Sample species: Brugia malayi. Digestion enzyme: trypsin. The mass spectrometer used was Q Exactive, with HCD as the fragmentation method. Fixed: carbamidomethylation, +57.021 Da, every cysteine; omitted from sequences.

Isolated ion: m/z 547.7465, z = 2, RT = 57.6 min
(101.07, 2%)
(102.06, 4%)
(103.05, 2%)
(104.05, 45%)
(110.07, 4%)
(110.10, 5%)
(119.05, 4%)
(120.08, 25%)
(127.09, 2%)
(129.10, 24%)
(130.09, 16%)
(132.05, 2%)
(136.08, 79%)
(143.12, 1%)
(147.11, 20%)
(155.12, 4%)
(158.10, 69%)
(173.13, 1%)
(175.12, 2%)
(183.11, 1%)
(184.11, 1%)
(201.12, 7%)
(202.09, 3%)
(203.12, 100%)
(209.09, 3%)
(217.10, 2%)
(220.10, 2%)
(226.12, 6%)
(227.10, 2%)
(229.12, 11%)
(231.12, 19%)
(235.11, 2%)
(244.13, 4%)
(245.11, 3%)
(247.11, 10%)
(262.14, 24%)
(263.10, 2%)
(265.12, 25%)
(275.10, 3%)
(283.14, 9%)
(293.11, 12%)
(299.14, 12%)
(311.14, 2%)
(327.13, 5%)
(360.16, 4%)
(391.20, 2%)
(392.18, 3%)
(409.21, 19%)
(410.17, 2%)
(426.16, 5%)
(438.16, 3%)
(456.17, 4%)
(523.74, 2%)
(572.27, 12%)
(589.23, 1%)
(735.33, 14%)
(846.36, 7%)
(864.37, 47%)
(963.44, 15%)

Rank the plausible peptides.
MVEYYFDK
ID confidence: 0.99

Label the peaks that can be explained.
immonium E 102.06
immonium M 104.05
immonium F 120.08
y_1-H2O 129.10
y_1-NH3 130.09
immonium Y 136.08
y_1 147.11
int VE-CO 201.12
a_2 203.12
int VE 229.12
b_2 231.12
int FD-CO 235.11
y_2-H2O 244.13
y_2-NH3 245.11
y_2 262.14
int FD 263.10
int EY-CO 265.12
int EY-H2O 275.10
int YF-CO 283.14
int EY 293.11
int YY-CO 299.14
int YF 311.14
int YY 327.13
b_3 360.16
y_3-H2O 391.20
y_3-NH3 392.18
y_3 409.21
int YFD 426.16
int EYY-H2O 438.16
int EYY 456.17
y_4 572.27
int YYFD 589.23
y_5 735.33
y_6-H2O 846.36
y_6 864.37
y_7 963.44

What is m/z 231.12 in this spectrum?
The peak at m/z 231.12 is b_2: the first 2 residues (MV), charge 1+.

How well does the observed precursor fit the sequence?
m/z (calc) = 547.7468; error = -0.5 ppm.

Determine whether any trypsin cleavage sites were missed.
No.

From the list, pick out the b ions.
b2 and b3.